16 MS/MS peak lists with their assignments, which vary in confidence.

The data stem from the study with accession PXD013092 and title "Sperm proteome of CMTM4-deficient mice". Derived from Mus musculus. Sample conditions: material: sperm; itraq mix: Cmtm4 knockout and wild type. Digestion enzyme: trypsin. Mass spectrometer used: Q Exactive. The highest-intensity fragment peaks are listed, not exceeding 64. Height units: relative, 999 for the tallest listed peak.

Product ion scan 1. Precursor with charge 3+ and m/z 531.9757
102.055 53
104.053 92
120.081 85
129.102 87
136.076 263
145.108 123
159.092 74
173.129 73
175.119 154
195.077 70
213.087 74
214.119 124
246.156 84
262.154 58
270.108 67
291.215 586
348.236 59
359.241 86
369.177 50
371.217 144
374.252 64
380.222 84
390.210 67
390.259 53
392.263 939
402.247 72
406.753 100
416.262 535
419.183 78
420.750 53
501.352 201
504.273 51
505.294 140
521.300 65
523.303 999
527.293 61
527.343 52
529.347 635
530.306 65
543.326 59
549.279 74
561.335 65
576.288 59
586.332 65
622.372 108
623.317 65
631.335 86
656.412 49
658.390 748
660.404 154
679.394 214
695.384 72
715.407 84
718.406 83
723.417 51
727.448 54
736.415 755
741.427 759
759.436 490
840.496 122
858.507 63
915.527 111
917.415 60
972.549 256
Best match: unknown

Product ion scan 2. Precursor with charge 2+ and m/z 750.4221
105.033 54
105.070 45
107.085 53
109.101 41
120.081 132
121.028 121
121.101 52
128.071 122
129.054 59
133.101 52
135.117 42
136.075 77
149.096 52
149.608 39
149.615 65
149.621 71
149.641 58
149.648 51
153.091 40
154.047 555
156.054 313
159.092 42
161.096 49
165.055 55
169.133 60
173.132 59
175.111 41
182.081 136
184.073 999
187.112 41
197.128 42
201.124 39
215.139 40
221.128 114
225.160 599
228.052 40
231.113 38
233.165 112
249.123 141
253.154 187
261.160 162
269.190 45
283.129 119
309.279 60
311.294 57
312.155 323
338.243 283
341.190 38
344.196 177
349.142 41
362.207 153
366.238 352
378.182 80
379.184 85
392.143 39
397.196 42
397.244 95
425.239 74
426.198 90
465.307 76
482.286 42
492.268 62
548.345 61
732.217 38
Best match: unknown

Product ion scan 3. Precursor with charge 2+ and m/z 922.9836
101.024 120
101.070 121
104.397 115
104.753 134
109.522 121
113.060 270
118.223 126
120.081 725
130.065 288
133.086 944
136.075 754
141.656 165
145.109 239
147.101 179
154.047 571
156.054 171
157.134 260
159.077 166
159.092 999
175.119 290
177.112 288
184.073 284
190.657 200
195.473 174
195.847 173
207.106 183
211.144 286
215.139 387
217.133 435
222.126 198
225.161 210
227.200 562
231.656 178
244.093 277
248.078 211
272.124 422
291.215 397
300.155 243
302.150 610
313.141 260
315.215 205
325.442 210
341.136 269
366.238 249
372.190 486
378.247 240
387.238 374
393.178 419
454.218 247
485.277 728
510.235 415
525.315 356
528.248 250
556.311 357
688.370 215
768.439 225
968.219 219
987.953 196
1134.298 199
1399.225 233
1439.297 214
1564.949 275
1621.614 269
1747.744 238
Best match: unassigned

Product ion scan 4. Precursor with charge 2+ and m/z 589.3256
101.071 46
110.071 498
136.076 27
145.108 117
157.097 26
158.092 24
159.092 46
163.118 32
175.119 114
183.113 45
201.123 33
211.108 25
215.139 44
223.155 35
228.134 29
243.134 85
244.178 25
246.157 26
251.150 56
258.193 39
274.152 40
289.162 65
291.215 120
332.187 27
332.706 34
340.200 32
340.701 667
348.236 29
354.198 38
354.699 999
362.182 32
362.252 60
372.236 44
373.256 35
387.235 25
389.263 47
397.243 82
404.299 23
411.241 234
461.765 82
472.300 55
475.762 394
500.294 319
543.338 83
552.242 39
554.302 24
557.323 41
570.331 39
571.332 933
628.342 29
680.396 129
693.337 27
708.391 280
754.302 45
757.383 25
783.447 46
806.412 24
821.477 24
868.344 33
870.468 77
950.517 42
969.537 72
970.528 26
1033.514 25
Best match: [iTRAQ4plex]-VQQENSGK[iTRAQ4plex]
Posterior probability: 50%
Alternatives: none found
Peak annotations: 101.071: imm Q, 145.108: whole tag, 244.178: b1, 291.215: y1, 348.236: y2, 372.236: b2, 472.300: a3, 500.294: b3, 806.412: y6

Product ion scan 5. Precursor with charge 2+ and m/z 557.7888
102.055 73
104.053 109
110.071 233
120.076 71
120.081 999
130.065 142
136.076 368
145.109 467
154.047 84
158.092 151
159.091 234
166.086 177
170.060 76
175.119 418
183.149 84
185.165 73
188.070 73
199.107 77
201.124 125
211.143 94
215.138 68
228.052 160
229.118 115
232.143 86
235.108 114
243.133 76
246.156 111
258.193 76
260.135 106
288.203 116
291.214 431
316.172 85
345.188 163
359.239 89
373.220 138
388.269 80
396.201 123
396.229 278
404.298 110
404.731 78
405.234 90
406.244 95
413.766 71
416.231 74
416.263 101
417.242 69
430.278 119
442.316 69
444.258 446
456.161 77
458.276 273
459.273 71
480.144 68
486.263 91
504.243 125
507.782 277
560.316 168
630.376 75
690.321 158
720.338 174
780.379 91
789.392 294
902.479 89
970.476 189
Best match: no reliable match

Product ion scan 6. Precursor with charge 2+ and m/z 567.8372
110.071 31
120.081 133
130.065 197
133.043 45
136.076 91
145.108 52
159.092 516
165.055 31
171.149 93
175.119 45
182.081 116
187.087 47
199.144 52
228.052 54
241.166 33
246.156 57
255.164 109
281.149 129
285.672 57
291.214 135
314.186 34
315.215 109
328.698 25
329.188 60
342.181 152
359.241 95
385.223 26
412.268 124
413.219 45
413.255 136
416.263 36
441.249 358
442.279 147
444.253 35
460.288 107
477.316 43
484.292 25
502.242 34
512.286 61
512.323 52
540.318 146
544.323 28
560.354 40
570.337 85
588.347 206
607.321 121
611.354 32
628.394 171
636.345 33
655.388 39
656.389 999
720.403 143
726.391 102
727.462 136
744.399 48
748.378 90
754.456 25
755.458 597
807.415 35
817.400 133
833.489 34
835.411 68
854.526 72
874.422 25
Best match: not identified

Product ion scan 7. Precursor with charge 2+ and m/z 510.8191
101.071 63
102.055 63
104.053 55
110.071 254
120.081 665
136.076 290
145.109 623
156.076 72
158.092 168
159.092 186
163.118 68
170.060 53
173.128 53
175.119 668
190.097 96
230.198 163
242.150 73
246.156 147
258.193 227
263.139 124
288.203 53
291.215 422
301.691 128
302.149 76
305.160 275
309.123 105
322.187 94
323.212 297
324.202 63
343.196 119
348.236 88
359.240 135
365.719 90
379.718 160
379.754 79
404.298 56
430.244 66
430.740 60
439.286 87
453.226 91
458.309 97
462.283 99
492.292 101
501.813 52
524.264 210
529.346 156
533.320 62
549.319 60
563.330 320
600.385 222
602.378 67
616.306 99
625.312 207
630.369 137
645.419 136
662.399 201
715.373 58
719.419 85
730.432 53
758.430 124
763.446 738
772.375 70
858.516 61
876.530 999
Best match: [iTRAQ4plex]-TIVAFGLR
Posterior probability: 80%
Alternatives: none found
Peak annotations: 120.081: imm F, 145.109: whole tag, 158.092: y1-NH3, 175.119: y1, 246.156: b1, 288.203: y2, 359.240: b2, 458.309: b3, 492.292: y4, 501.813: parent-H2O++, 529.346: b4, 563.330: y5, 662.399: y6

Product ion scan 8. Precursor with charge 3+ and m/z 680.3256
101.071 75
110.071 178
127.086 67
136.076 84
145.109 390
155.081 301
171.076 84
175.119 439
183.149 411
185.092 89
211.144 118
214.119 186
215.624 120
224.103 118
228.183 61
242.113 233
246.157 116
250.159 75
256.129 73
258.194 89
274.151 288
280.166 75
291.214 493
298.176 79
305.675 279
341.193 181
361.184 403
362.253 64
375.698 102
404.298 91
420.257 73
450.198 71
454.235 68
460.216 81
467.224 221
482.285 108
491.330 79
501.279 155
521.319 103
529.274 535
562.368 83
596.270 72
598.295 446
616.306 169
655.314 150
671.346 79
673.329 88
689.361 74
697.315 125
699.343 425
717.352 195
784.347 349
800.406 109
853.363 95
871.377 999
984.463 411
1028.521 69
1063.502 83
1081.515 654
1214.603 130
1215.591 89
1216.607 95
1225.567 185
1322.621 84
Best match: no reliable match

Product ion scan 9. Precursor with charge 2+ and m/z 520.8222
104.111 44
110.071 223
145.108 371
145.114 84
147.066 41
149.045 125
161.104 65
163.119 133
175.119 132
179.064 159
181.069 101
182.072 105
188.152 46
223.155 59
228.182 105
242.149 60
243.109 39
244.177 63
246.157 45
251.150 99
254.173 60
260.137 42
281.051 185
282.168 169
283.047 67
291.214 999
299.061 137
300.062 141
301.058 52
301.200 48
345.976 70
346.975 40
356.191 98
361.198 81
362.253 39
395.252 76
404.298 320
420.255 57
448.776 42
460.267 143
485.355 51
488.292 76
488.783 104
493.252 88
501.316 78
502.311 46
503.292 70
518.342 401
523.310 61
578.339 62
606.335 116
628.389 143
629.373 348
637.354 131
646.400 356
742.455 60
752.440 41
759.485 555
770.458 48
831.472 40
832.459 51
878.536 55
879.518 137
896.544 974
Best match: [iTRAQ4plex]-HLGNAIK[iTRAQ4plex]
Posterior probability: 30%
Alternatives: none found
Peak annotations: 110.071: imm H, 145.108: whole tag, 243.109: internal-GNA, 254.173: a1, 282.168: b1, 291.214: y1, 356.191: internal-LGNA, 395.252: b2, 404.298: y2, 629.373: y5-NH3, 637.354: b5, 646.400: y5, 742.455: y6-NH3, 759.485: y6

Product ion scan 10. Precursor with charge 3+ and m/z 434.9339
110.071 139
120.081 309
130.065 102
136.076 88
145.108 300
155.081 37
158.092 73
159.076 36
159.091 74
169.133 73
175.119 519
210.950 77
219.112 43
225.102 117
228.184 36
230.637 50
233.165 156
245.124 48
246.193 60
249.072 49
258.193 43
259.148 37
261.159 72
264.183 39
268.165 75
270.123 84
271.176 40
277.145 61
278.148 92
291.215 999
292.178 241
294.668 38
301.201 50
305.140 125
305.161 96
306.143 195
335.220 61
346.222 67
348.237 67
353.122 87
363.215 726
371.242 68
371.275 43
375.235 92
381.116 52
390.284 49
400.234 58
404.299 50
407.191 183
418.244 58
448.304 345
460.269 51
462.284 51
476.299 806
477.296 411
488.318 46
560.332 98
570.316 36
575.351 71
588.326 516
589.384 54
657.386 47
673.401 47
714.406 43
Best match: no confident match

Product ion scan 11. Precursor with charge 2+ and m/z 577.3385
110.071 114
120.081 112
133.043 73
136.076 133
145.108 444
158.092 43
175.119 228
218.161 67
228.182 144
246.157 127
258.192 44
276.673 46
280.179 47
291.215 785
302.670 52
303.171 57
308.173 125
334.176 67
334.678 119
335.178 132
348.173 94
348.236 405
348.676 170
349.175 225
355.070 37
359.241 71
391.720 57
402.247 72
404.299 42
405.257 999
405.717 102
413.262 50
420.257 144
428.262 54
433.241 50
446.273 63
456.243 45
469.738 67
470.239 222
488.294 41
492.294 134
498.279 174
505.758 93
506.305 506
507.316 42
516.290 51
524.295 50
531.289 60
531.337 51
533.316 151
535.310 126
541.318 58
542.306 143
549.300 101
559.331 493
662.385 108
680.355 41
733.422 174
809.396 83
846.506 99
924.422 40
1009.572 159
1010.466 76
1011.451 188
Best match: [iTRAQ4plex]-YLALEEK[iTRAQ4plex]
Posterior probability: 90%
Alternatives: none found
Modified residues: an iTRAQ 4-plex tag on the N-terminus and an iTRAQ 4-plex tag on K7 | Monoisotopic mass: 1152.6634 Da | Organism: Mus musculus
Peak annotations: 136.076: imm Y, 145.108: whole tag, 280.179: a1, 291.215: y1, 308.173: b1, 402.247: y2-H2O, 420.257: y2, 492.294: b3, 531.289: y3-H2O, 549.300: y3, 662.385: y4, 733.422: y5, 846.506: y6

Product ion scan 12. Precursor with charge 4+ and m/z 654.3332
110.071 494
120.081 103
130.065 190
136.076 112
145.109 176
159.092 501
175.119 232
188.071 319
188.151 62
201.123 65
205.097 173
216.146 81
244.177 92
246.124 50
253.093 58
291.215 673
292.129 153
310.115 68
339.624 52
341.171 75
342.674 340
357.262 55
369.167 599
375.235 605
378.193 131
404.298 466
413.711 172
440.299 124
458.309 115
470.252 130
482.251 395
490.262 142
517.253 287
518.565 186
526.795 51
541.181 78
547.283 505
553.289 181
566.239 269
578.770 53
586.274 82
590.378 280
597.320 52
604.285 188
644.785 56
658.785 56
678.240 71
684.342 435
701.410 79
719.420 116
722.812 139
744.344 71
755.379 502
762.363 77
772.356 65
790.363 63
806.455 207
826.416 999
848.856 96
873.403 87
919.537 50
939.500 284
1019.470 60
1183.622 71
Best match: unassigned

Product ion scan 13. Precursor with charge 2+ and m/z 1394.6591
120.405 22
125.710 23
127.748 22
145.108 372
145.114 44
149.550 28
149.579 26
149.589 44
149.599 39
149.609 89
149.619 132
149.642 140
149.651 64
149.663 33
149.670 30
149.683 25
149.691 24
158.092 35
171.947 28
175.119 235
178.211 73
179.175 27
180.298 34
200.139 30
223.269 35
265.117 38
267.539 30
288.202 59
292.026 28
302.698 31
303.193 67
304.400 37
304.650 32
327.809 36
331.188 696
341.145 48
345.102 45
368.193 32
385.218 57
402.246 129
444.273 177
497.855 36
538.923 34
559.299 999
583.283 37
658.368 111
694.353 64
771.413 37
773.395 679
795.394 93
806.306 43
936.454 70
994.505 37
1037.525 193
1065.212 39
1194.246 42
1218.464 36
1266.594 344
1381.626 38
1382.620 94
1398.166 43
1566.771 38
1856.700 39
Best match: none found

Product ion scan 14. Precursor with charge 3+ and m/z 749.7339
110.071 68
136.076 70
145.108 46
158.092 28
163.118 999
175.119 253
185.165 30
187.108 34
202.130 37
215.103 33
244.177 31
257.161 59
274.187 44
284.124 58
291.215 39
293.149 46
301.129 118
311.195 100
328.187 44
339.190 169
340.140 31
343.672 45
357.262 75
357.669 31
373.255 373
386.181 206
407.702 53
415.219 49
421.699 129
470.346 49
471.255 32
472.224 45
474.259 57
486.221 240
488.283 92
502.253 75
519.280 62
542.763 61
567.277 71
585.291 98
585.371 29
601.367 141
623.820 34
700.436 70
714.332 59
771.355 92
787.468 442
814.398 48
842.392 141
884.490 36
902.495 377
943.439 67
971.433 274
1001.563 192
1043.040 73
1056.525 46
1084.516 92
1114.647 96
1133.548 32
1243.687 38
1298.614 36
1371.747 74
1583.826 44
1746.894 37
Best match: not identified

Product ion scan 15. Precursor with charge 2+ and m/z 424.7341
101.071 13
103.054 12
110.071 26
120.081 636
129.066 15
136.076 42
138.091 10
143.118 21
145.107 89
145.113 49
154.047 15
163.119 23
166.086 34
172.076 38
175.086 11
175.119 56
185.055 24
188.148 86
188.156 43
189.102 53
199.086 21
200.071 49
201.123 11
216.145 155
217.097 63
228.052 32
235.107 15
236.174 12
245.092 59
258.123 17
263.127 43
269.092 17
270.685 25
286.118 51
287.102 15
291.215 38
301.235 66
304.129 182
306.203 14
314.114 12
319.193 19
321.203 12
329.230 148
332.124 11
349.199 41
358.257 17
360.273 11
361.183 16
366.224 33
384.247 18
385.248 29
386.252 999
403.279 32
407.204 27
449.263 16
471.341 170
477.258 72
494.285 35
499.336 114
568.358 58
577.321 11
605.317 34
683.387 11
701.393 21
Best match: no reliable match

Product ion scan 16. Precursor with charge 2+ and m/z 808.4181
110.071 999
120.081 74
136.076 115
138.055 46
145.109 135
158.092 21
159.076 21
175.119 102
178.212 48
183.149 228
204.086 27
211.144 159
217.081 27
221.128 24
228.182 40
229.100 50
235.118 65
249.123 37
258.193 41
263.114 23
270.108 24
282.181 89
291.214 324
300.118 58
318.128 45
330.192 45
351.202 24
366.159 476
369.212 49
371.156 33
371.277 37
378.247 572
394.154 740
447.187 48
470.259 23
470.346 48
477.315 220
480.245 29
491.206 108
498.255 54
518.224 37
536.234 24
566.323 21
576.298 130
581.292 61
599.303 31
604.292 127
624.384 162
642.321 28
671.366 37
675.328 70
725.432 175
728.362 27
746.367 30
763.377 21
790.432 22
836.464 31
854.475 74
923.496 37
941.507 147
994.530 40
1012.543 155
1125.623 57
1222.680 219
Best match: no confident match